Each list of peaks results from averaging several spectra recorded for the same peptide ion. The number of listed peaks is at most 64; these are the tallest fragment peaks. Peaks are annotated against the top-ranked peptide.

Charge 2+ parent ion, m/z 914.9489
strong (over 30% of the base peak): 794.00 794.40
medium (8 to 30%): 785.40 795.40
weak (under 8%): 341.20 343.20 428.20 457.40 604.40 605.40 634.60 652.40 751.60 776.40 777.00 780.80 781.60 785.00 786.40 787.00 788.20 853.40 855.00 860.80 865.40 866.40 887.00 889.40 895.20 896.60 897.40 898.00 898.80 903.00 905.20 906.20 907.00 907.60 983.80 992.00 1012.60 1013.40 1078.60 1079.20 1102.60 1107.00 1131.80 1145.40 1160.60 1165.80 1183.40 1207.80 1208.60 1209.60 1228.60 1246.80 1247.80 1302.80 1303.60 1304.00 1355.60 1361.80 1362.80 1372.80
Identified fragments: 343.20 is y3; 457.40 is y4; 604.40 is y5; 605.40 is y5 13C; 652.40 is b6-H2O; 751.60 is y6; 794.00 is y13++; 1012.60 is y8; 1013.40 is y8 13C; 1078.60 is b9; 1207.80 is b10-H2O; 1208.60 is b10-NH3; 1209.60 is b10-NH3 13C; 1246.80 is y10; 1247.80 is y10 13C; 1361.80 is y11; 1362.80 is y11 13C; 1372.80 is b11
Plausible peptides: {"EIPQDSFFNFFNPVK": "99%"}
Modified residues: none | Formula: C88H121N19O24 | Backbone bonds with an ion: 8 of 14 | Residues whose order the peaks leave open: E1-I2, P3-Q4, S6-F7, F8-N9, P13-K15

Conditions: The sample was sourced from Danio rerio. Fragment ions were generated by CID. Fragment masses are of low resolution, good to about 0.5 m/z.